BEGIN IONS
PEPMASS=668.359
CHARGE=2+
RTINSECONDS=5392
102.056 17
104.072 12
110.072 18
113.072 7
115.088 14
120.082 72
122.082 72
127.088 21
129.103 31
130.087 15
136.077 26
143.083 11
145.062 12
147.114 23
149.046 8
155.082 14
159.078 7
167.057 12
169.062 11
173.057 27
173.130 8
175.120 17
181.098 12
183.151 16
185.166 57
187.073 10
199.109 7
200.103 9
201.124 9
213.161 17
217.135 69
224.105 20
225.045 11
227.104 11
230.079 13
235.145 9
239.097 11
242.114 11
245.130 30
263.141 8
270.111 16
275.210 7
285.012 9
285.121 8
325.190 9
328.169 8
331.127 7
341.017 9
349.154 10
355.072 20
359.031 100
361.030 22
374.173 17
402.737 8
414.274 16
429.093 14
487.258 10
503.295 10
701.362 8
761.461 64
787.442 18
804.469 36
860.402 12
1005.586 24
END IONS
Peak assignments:
m/z 102.056: imm(E)
m/z 120.082: imm(F)
m/z 129.103: y1-H2O
m/z 130.087: y1-NH3
m/z 145.062: a1
m/z 147.114: y1
m/z 173.057: b1
m/z 230.079: b2
m/z 275.210: y2
m/z 331.127: b3
m/z 374.173: int FPE
m/z 487.258: int PEFI
m/z 503.295: y8 2+
m/z 761.461: y6
m/z 1005.586: y8
Call: [Carbamyl]-EGTPFPEFIKK (low, 60%)
Observed mass: 1334.703 Da

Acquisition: The study covers Ixodes scapularis and Oryctolagus cuniculus. The digesting enzyme was trypsin. Instrument = Q Exactive HF.